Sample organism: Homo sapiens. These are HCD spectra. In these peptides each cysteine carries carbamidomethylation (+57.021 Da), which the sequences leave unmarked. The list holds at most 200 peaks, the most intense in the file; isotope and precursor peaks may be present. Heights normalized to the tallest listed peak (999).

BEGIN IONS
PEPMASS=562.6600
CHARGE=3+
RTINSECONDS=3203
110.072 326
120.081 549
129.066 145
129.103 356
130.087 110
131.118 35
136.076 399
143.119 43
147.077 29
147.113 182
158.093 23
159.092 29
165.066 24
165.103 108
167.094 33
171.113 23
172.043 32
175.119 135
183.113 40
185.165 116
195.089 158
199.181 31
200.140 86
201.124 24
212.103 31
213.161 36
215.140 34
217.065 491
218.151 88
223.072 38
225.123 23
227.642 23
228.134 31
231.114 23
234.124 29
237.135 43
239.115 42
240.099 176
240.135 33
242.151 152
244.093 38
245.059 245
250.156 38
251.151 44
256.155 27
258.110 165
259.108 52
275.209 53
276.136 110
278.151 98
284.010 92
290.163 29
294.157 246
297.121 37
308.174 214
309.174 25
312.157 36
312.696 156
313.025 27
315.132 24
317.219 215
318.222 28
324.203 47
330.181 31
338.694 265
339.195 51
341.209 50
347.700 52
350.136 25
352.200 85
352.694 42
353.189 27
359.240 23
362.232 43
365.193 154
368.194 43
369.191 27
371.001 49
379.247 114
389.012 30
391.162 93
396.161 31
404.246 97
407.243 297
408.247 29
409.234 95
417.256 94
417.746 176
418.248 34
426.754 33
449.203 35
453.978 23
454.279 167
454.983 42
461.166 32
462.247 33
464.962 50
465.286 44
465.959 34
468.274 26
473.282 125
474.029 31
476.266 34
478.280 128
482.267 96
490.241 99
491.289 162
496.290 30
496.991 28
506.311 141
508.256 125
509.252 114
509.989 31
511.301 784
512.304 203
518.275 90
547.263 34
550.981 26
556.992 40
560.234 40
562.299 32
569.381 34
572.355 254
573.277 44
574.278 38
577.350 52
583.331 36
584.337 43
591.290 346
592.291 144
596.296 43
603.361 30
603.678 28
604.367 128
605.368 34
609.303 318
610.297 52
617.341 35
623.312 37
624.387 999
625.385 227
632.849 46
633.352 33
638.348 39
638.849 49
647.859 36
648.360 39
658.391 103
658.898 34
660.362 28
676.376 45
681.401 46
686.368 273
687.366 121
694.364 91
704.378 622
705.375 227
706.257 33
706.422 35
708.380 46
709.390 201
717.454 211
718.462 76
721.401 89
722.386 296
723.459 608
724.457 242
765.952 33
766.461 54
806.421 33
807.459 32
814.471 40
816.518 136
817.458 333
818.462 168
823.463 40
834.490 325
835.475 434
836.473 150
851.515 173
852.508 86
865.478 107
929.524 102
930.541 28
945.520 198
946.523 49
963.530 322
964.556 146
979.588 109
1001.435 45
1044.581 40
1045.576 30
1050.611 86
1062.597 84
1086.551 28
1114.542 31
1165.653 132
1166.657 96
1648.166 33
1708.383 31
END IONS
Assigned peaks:
147.11: y1 +K
218.15: y2 +A
317.22: y3 +V
454.28: y4 +H
227.64: y4++
511.30: y5 +G
256.16: y5++
624.39: y6 +L
312.70: y6++
723.46: y7 +V
362.23: y7++
851.52: y8 +Q
658.39: y12++
258.11: b2 +EQ
508.26: b4 +IH
609.30: b5 +T
722.39: b6 +I
835.48: b7 +L
963.53: b8 +Q
482.27: b8++
1062.60: b9 +V
129.10: y1-H2O
130.09: y1-NH3
200.14: y2-H2O
201.12: y2-NH3
706.42: y7-NH3
834.49: y8-NH3
417.75: y8-NH3++
240.10: b2-H2O
490.24: b4-H2O
591.29: b5-H2O
704.38: b6-H2O
352.69: b6-H2O++
817.46: b7-H2O
409.23: b7-H2O++
945.52: b8-H2O
1044.58: b9-H2O
676.38: b12-H2O++
556.99: precursor-NH3+++
143.12: int. LG-CO
167.09: int. GH-CO
171.11: int. LG
185.17: int. VL-CO
195.09: int. GH
213.16: int. VL
215.14: int. TI
228.13: int. QV
237.14: int. HV
239.12: int. HT
242.15: int. QI
251.15: int. IH
294.16: int. GHV
308.17: int. LGH
352.20: int. IHT
365.19: int. GHVA
407.24: int. VLGH
465.29: int. IHTI
110.07: H immonium
309.17: int. LGH 13C
318.22: y3 13C
408.25: int. VLGH 13C
418.25: y8-NH3++ 13C
512.30: y5 13C
592.29: b5-H2O 13C
625.39: y6 13C
658.90: y12++ 13C
705.38: b6-H2O 13C
724.46: y7 13C
818.46: b7-H2O 13C
836.47: b7 13C
946.52: b8-H2O 13C
1045.58: b9-H2O 13C
Likeliest peptide: EQIHTILQVLGHVAK
Conf.: 0.90
Mods: none
Precursor error: -2.5 ppm
Share of listed intensity explained: 57%
Protein: E3 ubiquitin-protein ligase RNF25 (RNF25, Q96BH1)
Taxon: Homo sapiens
Residues the ladder does not order: E1-Q2